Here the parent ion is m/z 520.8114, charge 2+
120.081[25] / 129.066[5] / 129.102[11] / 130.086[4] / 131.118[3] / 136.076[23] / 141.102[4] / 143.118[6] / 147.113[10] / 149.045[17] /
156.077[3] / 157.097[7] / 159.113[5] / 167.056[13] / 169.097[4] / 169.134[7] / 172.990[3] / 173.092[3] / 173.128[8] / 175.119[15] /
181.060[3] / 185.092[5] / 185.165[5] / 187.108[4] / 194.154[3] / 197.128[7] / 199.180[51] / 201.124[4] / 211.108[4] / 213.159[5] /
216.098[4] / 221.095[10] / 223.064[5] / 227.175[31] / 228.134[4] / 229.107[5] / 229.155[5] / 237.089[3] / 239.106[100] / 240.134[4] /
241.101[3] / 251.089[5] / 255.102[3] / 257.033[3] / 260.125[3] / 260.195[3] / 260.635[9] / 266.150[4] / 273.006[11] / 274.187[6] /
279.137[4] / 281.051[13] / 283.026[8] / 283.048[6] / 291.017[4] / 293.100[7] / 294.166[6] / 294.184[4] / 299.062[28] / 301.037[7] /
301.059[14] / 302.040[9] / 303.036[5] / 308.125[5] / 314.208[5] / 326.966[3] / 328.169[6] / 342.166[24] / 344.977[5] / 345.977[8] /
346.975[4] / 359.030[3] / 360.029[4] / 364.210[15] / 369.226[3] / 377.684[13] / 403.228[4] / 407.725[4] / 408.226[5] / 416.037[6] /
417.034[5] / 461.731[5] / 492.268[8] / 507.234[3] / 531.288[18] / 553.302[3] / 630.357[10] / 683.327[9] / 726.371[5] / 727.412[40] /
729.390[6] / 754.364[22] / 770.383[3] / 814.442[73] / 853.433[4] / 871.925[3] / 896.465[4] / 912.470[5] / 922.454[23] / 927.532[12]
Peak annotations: {"y1": 175.119, "y2": 274.187, "y3": 403.228, "y4": 531.288, "y4(2+)": 266.150, "y5": 630.357, "y6": 727.412, "y6(2+)": 364.210, "y7": 814.442, "y7(2+)": 407.725, "y8": 927.532, "b2": 227.175, "b3": 314.208, "a2": 199.180, "int(PVQEV)": 553.302}
Assignment: ILSPVQEVR
Posterior probability: 0.90
Modified residues: none | Precursor mass error: +5.4 ppm | Intensity explained: 30% | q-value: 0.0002 | Source protein: Importin-9 (IPO9, Q96P70) | Residues: 32-40 | Neutral mass: 1039.608 Da | Peptide ends: one end was not made by the enzyme | Order not fixed by the main ion series: none

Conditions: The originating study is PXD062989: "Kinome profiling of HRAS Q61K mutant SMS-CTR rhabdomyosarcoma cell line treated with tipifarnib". Source organism: Homo sapiens. Recorded for this sample: strain: SMS-CTR; material: rhabdomyosarcoma cell line; genotype: HRAS Q61K mutant; extract: multiplexed kinase inhibitor bead enrichment. Proteins were proteolysed with trypsin. MS2 spectra: HCD, acquired on Q Exactive HF.